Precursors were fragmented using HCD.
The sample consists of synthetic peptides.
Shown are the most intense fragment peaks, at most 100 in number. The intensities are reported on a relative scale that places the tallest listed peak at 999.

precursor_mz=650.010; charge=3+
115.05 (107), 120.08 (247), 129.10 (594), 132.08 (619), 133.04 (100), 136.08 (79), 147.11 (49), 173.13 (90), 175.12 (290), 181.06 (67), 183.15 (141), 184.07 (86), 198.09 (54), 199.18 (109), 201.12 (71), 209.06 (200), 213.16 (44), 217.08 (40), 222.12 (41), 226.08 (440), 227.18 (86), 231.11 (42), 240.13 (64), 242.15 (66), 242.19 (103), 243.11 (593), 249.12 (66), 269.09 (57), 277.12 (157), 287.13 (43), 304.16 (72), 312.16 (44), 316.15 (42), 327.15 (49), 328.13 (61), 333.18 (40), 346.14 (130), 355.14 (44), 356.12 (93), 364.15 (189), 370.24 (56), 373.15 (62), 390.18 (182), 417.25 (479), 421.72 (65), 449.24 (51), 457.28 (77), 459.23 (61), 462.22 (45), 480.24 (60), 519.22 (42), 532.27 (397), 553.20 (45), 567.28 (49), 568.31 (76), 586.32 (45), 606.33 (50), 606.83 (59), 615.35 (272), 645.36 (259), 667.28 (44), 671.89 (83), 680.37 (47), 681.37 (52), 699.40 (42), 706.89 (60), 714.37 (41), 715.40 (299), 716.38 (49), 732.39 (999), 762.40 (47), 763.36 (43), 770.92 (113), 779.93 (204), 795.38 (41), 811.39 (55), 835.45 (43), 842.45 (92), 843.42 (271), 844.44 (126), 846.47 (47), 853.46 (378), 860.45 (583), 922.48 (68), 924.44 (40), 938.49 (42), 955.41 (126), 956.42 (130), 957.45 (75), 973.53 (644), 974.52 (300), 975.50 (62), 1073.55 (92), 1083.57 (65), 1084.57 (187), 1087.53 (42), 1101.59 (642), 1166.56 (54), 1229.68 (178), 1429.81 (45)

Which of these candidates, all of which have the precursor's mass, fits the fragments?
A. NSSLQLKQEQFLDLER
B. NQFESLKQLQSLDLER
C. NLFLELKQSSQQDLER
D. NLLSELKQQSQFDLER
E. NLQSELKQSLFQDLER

B, namely NQFESLKQLQSLDLER. Number of matched b and y ions: 5 for A, 20 for B, 4 for C, 4 for D and 4 for E.

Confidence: confident, 99%
Peaks accounted for:
y1: 175.12
y2: 304.16
y3: 417.25
y4: 532.27
y5: 645.36
y6: 732.39
y7: 860.45
y8: 973.53
y9: 1101.59
y10: 1229.68
y10^2: 615.35
y11^2: 671.89
y12: 1429.81
y12^2: 715.40
y13^2: 779.93
y14^2: 853.46
b2: 243.11
b3: 390.18
b4: 519.22
b8: 975.50
y2-NH3: 287.13
y6-H2O: 714.37
y7-NH3: 843.42
y7-H2O^2: 421.72
y9-H2O: 1083.57
y9-NH3: 1084.57
y10-NH3^2: 606.83
y12-NH3^2: 706.89
y13-H2O^2: 770.92
b2-NH3: 226.08
b3-NH3: 373.15
internal SL-CO: 173.13
internal SL: 201.12
internal ES: 217.08
internal QL: 242.15
internal LK: 242.19
internal FE-CO: 249.12
internal FE: 277.12
internal SLD: 316.15
internal FES-H2O: 346.14
internal FES: 364.15
internal LKQ: 370.24
internal SLKQ: 457.28
imm(F): 120.08